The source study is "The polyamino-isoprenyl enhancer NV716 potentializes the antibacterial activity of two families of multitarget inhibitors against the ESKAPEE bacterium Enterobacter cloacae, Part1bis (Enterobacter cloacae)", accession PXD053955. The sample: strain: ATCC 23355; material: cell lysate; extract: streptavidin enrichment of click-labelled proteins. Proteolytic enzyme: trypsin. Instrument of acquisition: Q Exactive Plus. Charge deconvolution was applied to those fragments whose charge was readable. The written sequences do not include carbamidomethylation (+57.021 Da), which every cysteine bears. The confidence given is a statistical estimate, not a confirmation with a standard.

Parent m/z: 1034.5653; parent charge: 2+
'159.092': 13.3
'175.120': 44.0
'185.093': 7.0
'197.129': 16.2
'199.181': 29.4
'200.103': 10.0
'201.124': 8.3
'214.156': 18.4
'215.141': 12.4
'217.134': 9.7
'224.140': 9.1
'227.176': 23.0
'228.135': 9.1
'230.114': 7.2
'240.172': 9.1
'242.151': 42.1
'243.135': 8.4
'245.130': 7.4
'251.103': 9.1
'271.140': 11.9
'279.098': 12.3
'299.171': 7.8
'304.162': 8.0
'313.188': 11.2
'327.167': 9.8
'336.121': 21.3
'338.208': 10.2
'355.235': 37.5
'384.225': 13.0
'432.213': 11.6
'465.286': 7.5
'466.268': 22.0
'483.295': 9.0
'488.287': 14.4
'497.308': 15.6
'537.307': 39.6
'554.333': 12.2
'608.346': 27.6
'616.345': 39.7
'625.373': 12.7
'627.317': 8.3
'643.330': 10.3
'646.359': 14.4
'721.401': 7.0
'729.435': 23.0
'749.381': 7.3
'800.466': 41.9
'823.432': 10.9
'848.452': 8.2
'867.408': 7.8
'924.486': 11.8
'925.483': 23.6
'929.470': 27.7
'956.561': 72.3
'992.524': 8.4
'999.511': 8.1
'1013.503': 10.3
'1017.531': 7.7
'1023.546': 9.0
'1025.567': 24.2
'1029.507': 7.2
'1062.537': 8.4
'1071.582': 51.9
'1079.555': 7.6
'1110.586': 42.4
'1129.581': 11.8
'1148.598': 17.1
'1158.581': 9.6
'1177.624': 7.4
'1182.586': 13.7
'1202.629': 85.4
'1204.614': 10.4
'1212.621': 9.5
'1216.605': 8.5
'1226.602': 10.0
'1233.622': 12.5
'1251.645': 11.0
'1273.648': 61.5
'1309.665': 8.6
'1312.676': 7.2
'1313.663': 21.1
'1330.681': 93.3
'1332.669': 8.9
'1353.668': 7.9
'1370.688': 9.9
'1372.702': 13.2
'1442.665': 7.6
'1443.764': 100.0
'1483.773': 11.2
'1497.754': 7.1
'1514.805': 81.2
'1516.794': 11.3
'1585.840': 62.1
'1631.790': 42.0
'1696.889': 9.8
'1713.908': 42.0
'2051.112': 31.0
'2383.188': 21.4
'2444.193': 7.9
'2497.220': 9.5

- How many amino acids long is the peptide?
  Number of residues: 20.

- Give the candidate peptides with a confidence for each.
  QLIQAALQMDGVALGAALER
Confidence: 99%

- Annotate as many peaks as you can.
  y1 175.120, internal LI-CO 199.181, internal QA 200.103, a2 214.156, internal LE-CO 215.141, b2-H2O 224.140, internal LI 227.176, internal GVA 228.135, b2 242.151, internal LE 243.135, internal QAA 271.140, y2 304.162, internal IQA 313.188, b3-NH3 338.208, b3 355.235, internal IQAA 384.225, b4-H2O 465.286, b4-NH3 466.268, b4 483.295, y4 488.287, b5-NH3 537.307, b5 554.333, b6-NH3 608.346, y6 616.345, b6 625.373, y7 729.435, y8 800.466, y17-H2O^2 848.452, y10 956.561, parent-H2O^2 1025.567, y11 1071.582, y12 1202.629, b12-NH3 1251.645, y13-H2O 1312.676, y13-NH3 1313.663, y13 1330.681, y14 1443.764, y15 1514.805, y16 1585.840, y17-NH3 1696.889, y17 1713.908

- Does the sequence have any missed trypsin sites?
  The peptide contains none.

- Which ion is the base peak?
  You are looking at y14 at m/z 1443.764, which corresponds to the last 14 residues (LQMDGVALGAALER), charge 1+.

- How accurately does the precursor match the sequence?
  m/z calculated: 1034.5646. Resulting error: +0.7 ppm.